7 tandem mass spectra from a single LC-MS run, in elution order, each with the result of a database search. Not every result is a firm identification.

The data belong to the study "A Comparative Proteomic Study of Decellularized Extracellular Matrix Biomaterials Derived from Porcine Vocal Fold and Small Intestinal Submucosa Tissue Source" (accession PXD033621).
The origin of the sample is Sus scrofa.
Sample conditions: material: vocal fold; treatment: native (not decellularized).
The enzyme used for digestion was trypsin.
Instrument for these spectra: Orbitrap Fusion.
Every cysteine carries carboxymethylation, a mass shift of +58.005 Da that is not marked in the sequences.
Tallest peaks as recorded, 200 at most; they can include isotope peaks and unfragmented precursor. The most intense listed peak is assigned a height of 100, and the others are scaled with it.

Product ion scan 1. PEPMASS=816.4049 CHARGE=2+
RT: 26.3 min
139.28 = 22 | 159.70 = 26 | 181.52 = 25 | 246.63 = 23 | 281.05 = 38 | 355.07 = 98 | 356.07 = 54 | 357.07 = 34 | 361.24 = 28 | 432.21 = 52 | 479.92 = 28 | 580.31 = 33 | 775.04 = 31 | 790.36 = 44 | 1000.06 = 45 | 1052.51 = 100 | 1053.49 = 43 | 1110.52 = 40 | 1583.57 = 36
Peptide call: GPTGPIGPP[Oxidation]GPAGQP[Oxidation]GDK (35%); anything else (65%)
Interpreted peaks: y4 (432.21) | b7 (580.31) | y11 (1052.51)

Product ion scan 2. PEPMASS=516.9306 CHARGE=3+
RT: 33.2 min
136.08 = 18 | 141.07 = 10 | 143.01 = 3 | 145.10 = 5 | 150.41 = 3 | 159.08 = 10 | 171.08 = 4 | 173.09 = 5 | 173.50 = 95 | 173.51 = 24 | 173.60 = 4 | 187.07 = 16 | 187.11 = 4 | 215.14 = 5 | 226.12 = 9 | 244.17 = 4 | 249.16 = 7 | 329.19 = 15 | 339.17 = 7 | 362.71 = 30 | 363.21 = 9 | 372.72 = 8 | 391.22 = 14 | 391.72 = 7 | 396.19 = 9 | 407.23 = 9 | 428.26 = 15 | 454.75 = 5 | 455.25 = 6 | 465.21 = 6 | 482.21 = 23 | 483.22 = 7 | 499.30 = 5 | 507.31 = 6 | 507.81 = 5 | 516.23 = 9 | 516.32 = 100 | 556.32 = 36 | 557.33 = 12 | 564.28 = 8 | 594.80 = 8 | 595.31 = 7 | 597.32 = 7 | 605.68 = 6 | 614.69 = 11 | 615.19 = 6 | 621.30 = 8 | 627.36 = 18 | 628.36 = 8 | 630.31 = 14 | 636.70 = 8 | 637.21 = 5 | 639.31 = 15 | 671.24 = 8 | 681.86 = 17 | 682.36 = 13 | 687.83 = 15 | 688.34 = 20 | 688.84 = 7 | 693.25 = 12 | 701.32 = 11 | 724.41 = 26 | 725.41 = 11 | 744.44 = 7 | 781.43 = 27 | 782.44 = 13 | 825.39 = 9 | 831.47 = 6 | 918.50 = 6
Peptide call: GEP[Oxidation]GPAGSVGPAGAVGPR (35%); anything else (65%)
Interpreted peaks: a2 (159.08) | b2 (187.07) | int GPA (226.12) | y3 (329.19) | int P[Oxidation]GPA (339.17) | y8++ (362.71) | y8++ iso1 (363.21) | y9++ (391.22) | y9++ iso1 (391.72) | y4 (428.26) | int P[Oxidation]GPAGS (483.22) | y5 (499.30) | y6 (556.32) | y6 iso1 (557.33) | y7 (627.36) | y7 iso1 (628.36) | y16++ (681.86) | y16++ iso1 (682.36) | y8 (724.41) | y8 iso1 (725.41) | y9 (781.43) | y9 iso1 (782.44)

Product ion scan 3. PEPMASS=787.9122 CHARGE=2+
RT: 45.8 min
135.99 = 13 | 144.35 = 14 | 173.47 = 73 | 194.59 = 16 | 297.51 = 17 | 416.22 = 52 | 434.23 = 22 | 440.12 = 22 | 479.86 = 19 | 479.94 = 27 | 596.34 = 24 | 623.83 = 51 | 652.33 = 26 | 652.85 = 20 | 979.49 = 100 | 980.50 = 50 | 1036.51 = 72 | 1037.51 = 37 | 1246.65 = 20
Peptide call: GLTGPIGPP[Oxidation]GPAGAPGDK (35%); anything else (65%)
Interpreted peaks: y4 (416.22) | b7 (596.34) | y14++ (623.83) | y15++ (652.33) | y11 (979.49) | y11 iso1 (980.50) | y12 (1036.51) | y14 (1246.65)

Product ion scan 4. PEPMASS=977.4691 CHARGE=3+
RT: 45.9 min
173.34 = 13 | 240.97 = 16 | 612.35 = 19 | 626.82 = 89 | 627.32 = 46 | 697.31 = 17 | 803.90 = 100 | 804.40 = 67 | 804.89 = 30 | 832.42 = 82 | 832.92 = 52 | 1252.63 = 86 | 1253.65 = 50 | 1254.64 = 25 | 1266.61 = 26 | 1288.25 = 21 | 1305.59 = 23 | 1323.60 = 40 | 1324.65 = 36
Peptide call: none found

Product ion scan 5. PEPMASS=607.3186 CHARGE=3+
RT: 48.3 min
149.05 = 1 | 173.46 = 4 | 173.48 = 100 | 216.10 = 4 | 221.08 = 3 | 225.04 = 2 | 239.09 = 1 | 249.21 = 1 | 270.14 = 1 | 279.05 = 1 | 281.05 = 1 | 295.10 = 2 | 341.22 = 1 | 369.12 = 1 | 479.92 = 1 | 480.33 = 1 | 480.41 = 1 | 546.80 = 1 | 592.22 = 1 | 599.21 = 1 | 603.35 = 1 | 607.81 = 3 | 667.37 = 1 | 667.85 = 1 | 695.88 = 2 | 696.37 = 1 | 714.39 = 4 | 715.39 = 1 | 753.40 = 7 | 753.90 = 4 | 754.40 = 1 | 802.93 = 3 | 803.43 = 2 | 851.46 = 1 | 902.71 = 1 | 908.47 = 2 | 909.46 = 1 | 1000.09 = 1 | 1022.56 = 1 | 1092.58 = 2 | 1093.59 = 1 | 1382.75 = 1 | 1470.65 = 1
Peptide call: TNVN[Deamidated]GGAIALGHPLGGSGAR (40%); anything else (60%)
Interpreted peaks: b2 (216.10) | y12++ (546.80) | y13++ (603.35) | y15++ (667.37) | y16++ (695.88) | y8-H2O (696.37) | y8 (714.39) | y8 iso1 (715.39) | y17++ (753.40) | y17++ iso1 (753.90) | y17++ iso2 (754.40) | y18++ (802.93) | y18++ iso1 (803.43) | y9 (851.46) | y10 (908.47) | y12 (1092.58) | y12 iso1 (1093.59)

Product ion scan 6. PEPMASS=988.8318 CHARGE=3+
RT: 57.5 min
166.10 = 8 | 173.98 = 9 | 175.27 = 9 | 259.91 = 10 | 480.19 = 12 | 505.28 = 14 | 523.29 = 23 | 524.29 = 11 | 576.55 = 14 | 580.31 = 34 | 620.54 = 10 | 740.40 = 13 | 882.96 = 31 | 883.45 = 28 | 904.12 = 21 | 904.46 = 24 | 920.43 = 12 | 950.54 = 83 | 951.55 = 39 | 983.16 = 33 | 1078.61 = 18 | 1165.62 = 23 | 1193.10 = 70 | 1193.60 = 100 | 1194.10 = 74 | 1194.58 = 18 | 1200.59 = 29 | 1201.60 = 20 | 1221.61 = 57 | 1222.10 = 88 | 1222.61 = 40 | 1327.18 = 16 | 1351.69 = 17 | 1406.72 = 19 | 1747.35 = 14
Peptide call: GPTGPIGPP[Oxidation]GPAGQP[Oxidation]GDKGESGAP[Oxidation]GLPGIAGPR (15%); GPTGPIGPP[Oxidation]GPAGQP[Oxidation]GDKGESGAPGLP[Oxidation]GIAGPR (15%); anything else (70%)
Interpreted peaks for the leading candidate: b6-H2O (505.28) | b6 (523.29) | b6 iso1 (524.29) | b7 (580.31) | y16++ (740.40) | y19++ (882.96) | y10 (950.54) | precursor-NH3+++ (983.16) | y12 (1078.61) | y13 (1165.62) | y26++ (1193.10) | y26++ iso1 (1193.60) | y26++ iso2 (1194.10) | b14 (1200.59) | b14 iso1 (1201.60) | y27++ (1221.61) | y27++ iso1 (1222.10) | y27++ iso2 (1222.61) | y15 (1351.69)

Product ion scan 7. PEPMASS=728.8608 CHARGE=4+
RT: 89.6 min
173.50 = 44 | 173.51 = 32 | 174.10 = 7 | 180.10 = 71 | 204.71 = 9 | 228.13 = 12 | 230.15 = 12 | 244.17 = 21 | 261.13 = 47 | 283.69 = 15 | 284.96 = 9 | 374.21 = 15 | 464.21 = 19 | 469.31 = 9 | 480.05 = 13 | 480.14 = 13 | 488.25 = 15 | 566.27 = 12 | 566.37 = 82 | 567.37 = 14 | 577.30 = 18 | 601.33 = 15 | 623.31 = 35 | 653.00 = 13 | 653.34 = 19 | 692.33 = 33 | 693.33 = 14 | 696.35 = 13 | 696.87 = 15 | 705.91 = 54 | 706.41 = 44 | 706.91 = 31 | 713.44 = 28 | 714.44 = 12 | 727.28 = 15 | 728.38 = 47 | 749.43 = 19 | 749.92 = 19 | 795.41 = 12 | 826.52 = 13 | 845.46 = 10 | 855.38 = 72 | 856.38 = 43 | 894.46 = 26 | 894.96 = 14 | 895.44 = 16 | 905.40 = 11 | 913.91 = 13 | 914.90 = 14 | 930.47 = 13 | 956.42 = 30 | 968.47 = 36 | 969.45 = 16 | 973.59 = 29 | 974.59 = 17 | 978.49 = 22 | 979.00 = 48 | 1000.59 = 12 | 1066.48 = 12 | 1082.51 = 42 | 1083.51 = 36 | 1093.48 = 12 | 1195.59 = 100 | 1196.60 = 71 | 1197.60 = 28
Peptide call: TKPPCPICPACESPGPSVFIFPPKPK with an M+1 precursor (90%)
Interpreted peaks: b2 (230.15) | y2 (244.17) | y5++ (283.69) | y4 (469.31) | y5 (566.37) | y5 iso1 (567.37) | y13++ (705.91) | y13++ iso1 (706.41) | y13++ iso2 (706.91) | y6 (713.44) | y6 iso1 (714.44) | int PPCPIC (727.28) | y14++ (749.43) | b7 (795.41) | y7 (826.52) | y16++ (894.46) | y16++ iso1 (894.96) | b8 (956.42) | y8 (973.59) | y8 iso1 (974.59) | y18++ (978.49) | y18++ iso1 (979.00)